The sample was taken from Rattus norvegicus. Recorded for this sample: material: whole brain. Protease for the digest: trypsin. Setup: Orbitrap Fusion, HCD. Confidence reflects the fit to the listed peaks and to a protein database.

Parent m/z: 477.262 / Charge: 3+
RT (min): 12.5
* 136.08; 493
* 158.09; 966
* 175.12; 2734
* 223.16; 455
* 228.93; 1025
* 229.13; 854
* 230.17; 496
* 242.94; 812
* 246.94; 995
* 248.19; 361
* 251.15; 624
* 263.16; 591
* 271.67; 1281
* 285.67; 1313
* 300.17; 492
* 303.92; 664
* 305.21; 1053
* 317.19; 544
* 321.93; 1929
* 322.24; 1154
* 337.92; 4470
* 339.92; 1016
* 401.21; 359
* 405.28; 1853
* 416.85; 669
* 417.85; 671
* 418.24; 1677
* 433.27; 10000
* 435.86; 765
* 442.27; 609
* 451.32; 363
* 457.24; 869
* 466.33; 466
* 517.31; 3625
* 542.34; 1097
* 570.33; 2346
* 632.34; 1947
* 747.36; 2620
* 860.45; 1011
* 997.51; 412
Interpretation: [+304.2071]-QHLDDVTAAR
Match confidence: 0.99
Molecular formula: C54[13C]7H101N17[15N]2O20
Matched intensity: 66%
Bonds covered: 8 of 9
Measured neutral mass: 1428.764 Da
Stretches of unproven order: none
Assignments:
- 175.12: y1
- 317.19: y3
- 418.24: y4
- 517.31: y5
- 632.34: y6
- 747.36: y7
- 860.45: y8
- 997.51: y9
- 433.27: b1
- 570.33: b2
- 285.67: b2^2
- 457.24: b5^2
- 158.09: y1-NH3
- 229.13: y2-NH3
- 300.17: y3-NH3
- 401.21: y4-NH3
- 405.28: a1
- 542.34: a2
- 223.16: internal-HL-CO
- 251.15: internal-HL
- 305.21: whole tag